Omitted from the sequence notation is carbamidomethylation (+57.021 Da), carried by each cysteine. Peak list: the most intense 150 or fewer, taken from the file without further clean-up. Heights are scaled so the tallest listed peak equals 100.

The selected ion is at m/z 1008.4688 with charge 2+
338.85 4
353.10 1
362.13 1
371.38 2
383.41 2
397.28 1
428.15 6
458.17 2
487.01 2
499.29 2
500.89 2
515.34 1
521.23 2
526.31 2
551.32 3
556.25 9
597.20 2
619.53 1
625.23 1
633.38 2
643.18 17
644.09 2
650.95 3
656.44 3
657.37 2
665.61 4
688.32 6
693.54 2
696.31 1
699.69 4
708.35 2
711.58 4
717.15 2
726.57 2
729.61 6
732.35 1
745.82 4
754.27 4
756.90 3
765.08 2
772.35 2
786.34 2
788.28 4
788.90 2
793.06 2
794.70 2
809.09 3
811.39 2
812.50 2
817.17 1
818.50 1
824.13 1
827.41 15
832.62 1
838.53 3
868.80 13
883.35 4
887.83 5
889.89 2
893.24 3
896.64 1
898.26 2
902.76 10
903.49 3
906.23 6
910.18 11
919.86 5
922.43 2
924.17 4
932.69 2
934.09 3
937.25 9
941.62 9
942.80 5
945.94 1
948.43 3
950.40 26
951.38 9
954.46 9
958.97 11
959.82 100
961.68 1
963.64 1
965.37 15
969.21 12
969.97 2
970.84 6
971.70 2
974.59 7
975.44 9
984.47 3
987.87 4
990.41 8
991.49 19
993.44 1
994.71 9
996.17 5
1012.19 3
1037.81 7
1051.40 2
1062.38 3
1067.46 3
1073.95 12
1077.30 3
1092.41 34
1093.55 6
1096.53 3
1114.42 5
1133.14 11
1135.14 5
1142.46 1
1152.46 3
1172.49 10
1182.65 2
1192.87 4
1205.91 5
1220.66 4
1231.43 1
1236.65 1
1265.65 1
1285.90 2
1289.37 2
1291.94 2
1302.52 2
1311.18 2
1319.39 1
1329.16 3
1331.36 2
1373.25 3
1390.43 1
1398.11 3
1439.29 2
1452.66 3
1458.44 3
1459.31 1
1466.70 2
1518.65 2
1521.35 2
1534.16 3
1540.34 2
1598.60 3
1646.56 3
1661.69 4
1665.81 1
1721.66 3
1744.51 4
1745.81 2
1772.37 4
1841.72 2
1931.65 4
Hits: {"[+42.0106]-AEAGGAGSPALPPAPPHGS[+79.9663]PR": "99%"}
Calculated monoisotopic mass: 2014.9262 Da
Precursor mass error: -1.6 ppm
Species: Mus musculus
Precursor neutral mass: 2014.923 Da
Assignments: 428.15 -> b5; 499.29 -> b6; 556.25 -> b7; 643.18 -> b8; 644.09 -> b8 iso1; 811.39 -> b10; 827.41 -> y7; 959.82 -> parent-H3PO4++; 994.71 -> y10-H3PO4; 1092.41 -> y10; 1093.55 -> y10 iso1; 1841.72 -> b20

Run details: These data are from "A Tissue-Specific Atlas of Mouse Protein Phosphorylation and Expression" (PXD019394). Species sampled: Mus musculus. The sample: run type: fraction series; material: testis; extract: phosphopeptides, SCX-IMAC enrichment; fraction: 3. Proteins were cut into peptides with trypsin. The measurements used LTQ Orbitrap as the mass spectrometer and CID for fragmentation. The fragment scans are low resolution (about ±0.5 m/z).